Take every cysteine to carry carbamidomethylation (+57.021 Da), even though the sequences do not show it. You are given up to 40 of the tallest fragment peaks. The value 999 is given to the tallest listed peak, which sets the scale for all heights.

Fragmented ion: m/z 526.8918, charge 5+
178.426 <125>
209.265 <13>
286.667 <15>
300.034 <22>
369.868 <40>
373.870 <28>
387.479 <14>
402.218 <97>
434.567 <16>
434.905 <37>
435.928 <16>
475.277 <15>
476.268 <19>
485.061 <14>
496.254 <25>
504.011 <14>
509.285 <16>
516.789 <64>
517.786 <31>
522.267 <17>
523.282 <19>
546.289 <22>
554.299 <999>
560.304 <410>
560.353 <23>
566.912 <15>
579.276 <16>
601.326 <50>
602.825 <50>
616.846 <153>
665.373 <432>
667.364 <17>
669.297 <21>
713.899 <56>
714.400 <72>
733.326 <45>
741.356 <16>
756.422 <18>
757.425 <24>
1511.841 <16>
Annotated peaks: [(516.789, "y10++"), (560.304, "y11++"), (373.870, "y11+++"), (616.846, "y12++"), (665.373, "y13++"), (713.899, "y14++"), (476.268, "y14+++"), (554.299, "b10++"), (369.868, "b10+++"), (602.825, "b11++"), (402.218, "b11+++"), (434.567, "b12+++"), (1511.841, "b14"), (756.422, "b14++"), (714.400, "y14++ iso1")]
Candidates, best first:
  REEAPSLRPAPPPISGGGYRARPAK, 90%
Formula: C115H188N38O33
Monoisotopic mass: 2629.4201 Da
Mass error: +1.0 ppm
Protein: Fibrinogen beta chain (FGB, P02675)
Residues: 53-77

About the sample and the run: Taxon: Homo sapiens. Sample details: material: synovial fluid, immunoprecipitated; clinical group: rheumatoid arthritis. Peptides were produced with trypsin as the protease. Fragment spectra were generated by HCD and measured on Orbitrap Fusion Lumos.